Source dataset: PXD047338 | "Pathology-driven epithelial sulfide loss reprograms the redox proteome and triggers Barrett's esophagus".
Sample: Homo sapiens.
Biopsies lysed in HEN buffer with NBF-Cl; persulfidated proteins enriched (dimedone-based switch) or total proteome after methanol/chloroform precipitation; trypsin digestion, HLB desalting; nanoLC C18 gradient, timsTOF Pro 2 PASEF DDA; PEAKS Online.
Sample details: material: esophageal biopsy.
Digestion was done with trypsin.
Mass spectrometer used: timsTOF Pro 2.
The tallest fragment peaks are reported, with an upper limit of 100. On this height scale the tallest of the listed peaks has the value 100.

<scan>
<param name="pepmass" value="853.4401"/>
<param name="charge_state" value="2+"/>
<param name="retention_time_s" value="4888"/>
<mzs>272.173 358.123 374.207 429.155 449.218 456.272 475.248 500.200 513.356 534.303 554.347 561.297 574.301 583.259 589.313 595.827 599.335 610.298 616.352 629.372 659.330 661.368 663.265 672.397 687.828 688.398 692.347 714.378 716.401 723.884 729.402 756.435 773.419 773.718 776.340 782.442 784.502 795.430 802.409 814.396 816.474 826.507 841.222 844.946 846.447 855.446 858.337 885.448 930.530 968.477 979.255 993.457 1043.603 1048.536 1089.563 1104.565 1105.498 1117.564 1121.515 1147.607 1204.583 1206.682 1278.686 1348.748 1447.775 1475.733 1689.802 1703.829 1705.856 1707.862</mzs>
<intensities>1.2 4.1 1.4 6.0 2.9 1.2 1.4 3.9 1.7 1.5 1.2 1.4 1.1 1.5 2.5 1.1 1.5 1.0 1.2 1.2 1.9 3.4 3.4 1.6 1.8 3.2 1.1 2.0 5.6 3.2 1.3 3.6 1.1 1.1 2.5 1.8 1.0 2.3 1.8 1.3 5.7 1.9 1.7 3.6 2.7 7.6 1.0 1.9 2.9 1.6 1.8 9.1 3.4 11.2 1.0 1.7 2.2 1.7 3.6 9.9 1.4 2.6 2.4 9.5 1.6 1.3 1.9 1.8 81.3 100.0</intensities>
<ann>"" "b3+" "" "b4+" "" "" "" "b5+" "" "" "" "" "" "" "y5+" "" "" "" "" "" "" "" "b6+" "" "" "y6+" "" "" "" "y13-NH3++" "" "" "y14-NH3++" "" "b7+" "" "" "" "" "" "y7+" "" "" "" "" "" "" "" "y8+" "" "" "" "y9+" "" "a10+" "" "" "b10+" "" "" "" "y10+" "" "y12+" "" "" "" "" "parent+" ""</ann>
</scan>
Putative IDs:
- [Formyl]-DVDAAYLNKVELEAK | 80%
- another sequence or form | 20%
Measured neutral mass: 1704.866 Da